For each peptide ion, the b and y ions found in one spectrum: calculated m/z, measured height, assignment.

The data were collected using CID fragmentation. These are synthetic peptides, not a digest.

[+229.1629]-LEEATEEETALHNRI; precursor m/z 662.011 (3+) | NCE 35
270.156; 9 = y4²⁺
288.203; 4 = y2
326.698; 5 = y5²⁺
343.254; 6 = b1
362.217; 5 = y6²⁺
402.246; 31 = y3
412.741; 18 = y7²⁺
472.297; 9 = b2
477.262; 5 = y8²⁺
539.305; 100 = y4
541.783; 15 = y9²⁺
601.339; 26 = b3
606.304; 9 = y10²⁺
652.389; 59 = y5
672.377; 29 = b4
692.347; 10 = y12²⁺
723.426; 44 = y6
773.424; 38 = b5
791.894; 23 = b12²⁺
821.389; 8 = y14²⁺
824.474; 46 = y7
848.915; 14 = b13²⁺
902.467; 60 = b6
926.966; 5 = b14²⁺
953.516; 21 = y8
1031.509; 31 = b7
1082.559; 9 = y9
1160.552; 15 = b8
1211.601; 1 = y10
1261.600; 4 = b9
1332.637; 6 = b10
1445.721; 9 = b11

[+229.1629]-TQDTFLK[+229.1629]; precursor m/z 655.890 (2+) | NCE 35
331.218; 10 = b1
376.276; 23 = y1
459.276; 7 = b2
489.360; 14 = y2
490.784; 3 = y6²⁺
574.303; 100 = b3
636.428; 12 = y3
675.351; 7 = b4
737.476; 97 = y4
822.419; 14 = b5
852.503; 14 = y5
935.504; 16 = b6
980.561; 12 = y6

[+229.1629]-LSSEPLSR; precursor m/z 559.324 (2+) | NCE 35
175.119; 8 = y1
262.151; 2 = y2
343.254; 14 = b1
430.286; 8 = b2
472.288; 100 = y4
517.318; 8 = b3
601.330; 2 = y5
646.361; 100 = b4
688.362; 7 = y6
743.414; 2 = b5
775.394; 27 = y7
856.498; 17 = b6
943.530; 16 = b7

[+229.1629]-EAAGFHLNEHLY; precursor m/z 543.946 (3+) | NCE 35
182.081; 3 = y1
295.165; 13 = y2
359.213; 1 = b1
421.722; 28 = b6²⁺
430.250; 1 = b2
432.224; 3 = y3
463.230; 12 = y7²⁺
478.264; 13 = b7²⁺
501.287; 2 = b3
535.285; 4 = b8²⁺
558.308; 5 = b4
599.806; 35 = b9²⁺
600.793; 32 = y10²⁺
668.336; 100 = b10²⁺
675.310; 7 = y5
705.377; 20 = b5
724.878; 7 = b11²⁺
788.394; 12 = y6
842.436; 2 = b6
925.453; 2 = y7
955.520; 2 = b7
1198.605; 2 = b9

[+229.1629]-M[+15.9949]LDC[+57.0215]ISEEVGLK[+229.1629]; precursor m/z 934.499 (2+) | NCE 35
376.276; 29 = y1
546.381; 43 = y3
605.317; 29 = b3
645.450; 29 = y4
774.492; 29 = y5
903.535; 57 = y6
990.567; 29 = y7
1223.549; 14 = b8
1263.682; 100 = y9
1322.617; 14 = b9
1378.708; 14 = y10
1491.793; 14 = y11

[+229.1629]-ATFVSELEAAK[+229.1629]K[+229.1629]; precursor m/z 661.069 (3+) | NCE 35
188.642; 1 = y1²⁺
301.207; 20 = b1
367.270; 11 = y2²⁺
376.276; 52 = y1
402.255; 18 = b2
402.789; 18 = y3²⁺
438.308; 100 = y4²⁺
502.829; 19 = y5²⁺
549.323; 27 = b3
559.371; 52 = y6²⁺
623.892; 11 = y7²⁺
648.392; 34 = b4
667.408; 9 = y8²⁺
733.534; 28 = y2
735.424; 14 = b5
790.477; 37 = y10²⁺
803.466; 56 = b11²⁺
804.571; 40 = y3
841.000; 71 = y11²⁺
864.466; 44 = b6
875.608; 30 = y4
977.551; 12 = b7
1004.650; 15 = y5
1106.593; 27 = b8
1117.734; 5 = y6
1177.630; 8 = b9
1246.777; 2 = y7
1248.667; 3 = b10
1333.809; 3 = y8

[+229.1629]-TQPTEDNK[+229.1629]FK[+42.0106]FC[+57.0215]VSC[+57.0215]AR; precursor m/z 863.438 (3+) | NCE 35
331.218; 6 = b1
376.663; 3 = y6²⁺
406.187; 1 = y3
459.276; 15 = b2
493.219; 5 = y4
592.287; 3 = y5
657.377; 2 = b4
686.877; 14 = b8²⁺
752.318; 9 = y6
760.411; 13 = b9²⁺
786.419; 9 = b5
787.413; 6 = y10²⁺
844.434; 100 = y11²⁺
845.464; 79 = b10²⁺
899.386; 11 = y7
901.446; 50 = b6
918.998; 14 = b11²⁺
966.469; 3 = y13²⁺
999.014; 5 = b12²⁺
1015.489; 3 = b7
1016.993; 3 = y14²⁺
1048.548; 8 = b13²⁺
1065.519; 47 = y15²⁺
1069.492; 8 = y8
1092.064; 7 = b14²⁺
1129.548; 5 = y16²⁺
1172.079; 7 = b15²⁺
1207.598; 10 = b16²⁺
1216.560; 74 = y9
1573.818; 1 = y10
1689.921; 1 = b10

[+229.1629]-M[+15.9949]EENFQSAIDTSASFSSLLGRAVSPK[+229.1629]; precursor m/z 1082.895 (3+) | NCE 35
473.328; 29 = y2
560.361; 29 = y3
919.023; 100 = y16²⁺
976.536; 14 = y17²⁺
1033.078; 43 = y18²⁺
1056.673; 71 = y8
1112.113; 29 = y20²⁺
1295.614; 14 = b9
1306.698; 29 = y23²⁺
1344.163; 43 = b23²⁺
1371.219; 29 = y24²⁺
1387.679; 43 = b24²⁺
1410.641; 29 = b10

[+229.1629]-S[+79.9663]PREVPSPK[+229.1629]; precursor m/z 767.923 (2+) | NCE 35
376.276; 7 = y1
397.169; 30 = b1
439.720; 3 = b5²⁺
473.328; 70 = y2
494.221; 2 = b2
560.361; 9 = y3
569.843; 100 = y8²⁺
580.289; 4 = b8²⁺
650.322; 6 = b3
657.413; 90 = y4
756.482; 17 = y5
779.365; 12 = b4
878.433; 66 = b5
885.524; 7 = y6
975.486; 2 = b6
1062.518; 6 = b7
1138.678; 74 = y8
1159.571; 2 = b8

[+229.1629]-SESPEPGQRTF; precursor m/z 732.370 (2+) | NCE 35
267.134; 1 = y2
317.202; 6 = b1
423.235; 2 = y3
446.245; 24 = b2
533.277; 21 = b3
551.294; 2 = y4
599.307; 19 = b9²⁺
608.315; 5 = y5
630.330; 3 = b4
649.831; 11 = b10²⁺
705.368; 100 = y6
759.372; 94 = b5
834.410; 1 = y7
856.425; 1 = b6
913.446; 3 = b7
931.463; 18 = y8
1018.495; 22 = y9
1041.505; 5 = b8
1147.538; 4 = y10

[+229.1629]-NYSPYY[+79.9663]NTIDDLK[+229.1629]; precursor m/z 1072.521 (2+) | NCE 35
344.213; 16 = b1
376.276; 31 = y1
489.360; 100 = y2
507.276; 38 = b2
594.308; 60 = b3
604.387; 66 = y3
691.361; 3 = b4
719.414; 24 = y4
775.871; 4 = y10²⁺
819.387; 3 = y11²⁺
832.498; 11 = y5
854.425; 10 = b5
933.545; 18 = y6
1047.588; 24 = y7
1097.454; 10 = b6
1211.497; 13 = b7
1290.618; 11 = y8
1312.545; 3 = b8
1425.629; 4 = b9
1453.681; 12 = y9
1540.656; 52 = b10
1550.734; 72 = y10
1637.766; 50 = y11
1655.683; 59 = b11
1768.767; 18 = b12
1800.829; 10 = y12

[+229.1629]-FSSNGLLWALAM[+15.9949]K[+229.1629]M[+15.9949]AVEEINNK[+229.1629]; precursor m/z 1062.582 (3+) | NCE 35
376.276; 3 = y1
835.451; 3 = b6
947.537; 3 = b13²⁺
948.535; 6 = b7
975.531; 6 = y6
1021.054; 100 = b14²⁺
1026.565; 6 = y14²⁺
1405.735; 3 = b21²⁺